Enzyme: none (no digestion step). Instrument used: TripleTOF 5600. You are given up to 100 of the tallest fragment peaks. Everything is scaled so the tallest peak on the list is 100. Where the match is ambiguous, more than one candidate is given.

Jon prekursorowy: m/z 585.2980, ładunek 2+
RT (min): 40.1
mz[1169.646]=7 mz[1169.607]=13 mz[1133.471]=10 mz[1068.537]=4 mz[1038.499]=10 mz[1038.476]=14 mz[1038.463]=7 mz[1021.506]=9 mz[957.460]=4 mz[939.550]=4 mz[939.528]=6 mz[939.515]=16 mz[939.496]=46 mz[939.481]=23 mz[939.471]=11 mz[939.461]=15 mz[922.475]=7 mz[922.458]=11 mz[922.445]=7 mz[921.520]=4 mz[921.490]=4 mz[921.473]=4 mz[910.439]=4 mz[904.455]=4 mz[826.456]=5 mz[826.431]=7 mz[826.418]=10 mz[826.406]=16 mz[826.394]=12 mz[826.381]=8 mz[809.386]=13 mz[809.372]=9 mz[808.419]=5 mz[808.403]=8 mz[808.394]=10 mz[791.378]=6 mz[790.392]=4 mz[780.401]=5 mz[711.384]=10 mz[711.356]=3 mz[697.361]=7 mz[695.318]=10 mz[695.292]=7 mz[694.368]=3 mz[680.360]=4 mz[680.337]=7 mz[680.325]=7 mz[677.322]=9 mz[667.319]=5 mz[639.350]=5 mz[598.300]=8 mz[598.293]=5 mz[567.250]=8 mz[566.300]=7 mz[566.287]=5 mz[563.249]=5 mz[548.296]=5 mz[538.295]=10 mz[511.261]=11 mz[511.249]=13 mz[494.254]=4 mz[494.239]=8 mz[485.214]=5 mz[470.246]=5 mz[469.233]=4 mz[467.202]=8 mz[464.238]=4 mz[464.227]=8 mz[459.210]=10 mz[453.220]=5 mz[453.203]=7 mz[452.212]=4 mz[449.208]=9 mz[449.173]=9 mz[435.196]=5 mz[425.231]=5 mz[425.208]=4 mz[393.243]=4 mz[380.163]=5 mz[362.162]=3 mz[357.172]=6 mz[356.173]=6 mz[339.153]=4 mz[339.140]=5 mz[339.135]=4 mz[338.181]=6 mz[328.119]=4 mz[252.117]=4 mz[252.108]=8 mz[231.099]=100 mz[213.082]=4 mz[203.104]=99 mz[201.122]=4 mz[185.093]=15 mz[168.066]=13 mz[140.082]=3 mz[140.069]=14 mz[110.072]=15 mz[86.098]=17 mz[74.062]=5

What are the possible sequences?
TELDLSHNQL (secure)

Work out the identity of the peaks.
[(231.099, "b2"), (203.104, "a2"), (939.496, "y8"), (86.098, "immonium L/I"), (826.406, "y7"), (110.072, "immonium H"), (1038.476, "b9"), (922.458, "y8-NH3"), (511.261, "y4"), (711.384, "y6"), (459.210, "b4"), (808.394, "y7-H2O"), (809.372, "y7-NH3"), (252.108, "HN internal"), (467.202, "SHNQ internal"), (494.239, "y4-NH3"), (338.181, "LSH internal"), (357.172, "y3-NH3"), (598.293, "y5"), (339.140, "SHN internal"), (470.246, "y8++"), (1068.537, "y9"), (921.473, "y8-H2O"), (910.439, "b8"), (201.122, "LS internal")]

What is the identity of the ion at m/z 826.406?
The peak at m/z 826.406 is y7: the last 7 residues (DLSHNQL), charge 1+.

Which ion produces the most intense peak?
mz=231.099; ion=b2; description=the first 2 residues (TE), charge 1+

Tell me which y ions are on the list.
y4, y5, y6, y7, y8 and y9.

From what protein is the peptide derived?
Transforming growth factor beta activator LRRC33 (NRROS, Q86YC3), residues 379 to 388.